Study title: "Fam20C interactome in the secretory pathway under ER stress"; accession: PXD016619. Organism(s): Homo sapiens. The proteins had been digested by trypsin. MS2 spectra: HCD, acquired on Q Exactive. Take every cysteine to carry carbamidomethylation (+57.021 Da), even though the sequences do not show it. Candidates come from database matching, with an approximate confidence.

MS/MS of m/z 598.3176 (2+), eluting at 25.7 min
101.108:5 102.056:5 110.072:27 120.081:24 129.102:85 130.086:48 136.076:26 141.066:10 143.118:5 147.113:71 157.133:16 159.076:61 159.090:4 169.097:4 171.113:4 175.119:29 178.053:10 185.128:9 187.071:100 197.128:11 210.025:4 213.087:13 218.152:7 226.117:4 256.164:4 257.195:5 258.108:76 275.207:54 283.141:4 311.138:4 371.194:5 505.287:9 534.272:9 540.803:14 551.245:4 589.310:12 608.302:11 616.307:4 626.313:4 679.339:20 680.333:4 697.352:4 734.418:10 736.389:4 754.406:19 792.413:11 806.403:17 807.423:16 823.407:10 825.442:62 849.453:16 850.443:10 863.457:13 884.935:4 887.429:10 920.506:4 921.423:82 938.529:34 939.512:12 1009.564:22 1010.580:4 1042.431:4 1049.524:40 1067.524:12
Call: DAALATALGDKK, carrying a sodium ion in place of a proton (+21.982 Da) at an undetermined site
Confidence in the match: probable
Interpreted peaks:
101.11	imm K
129.10	y1-18
130.09	y1-17
143.12	internal-LG-28
147.11	y1
157.13	internal-AL-28
159.08	a2
171.11	internal-LG
185.13	internal-AL
187.07	b2
256.16	internal-AAL
257.20	y2-18
258.11	b3
275.21	y2
371.19	b4
505.29	y10^2+
540.80	y11^2+
589.31	prec-18^2+
736.39	y7-18
754.41	y7
825.44	y8
921.42	b10
938.53	y9
1009.56	y10
1049.52	b11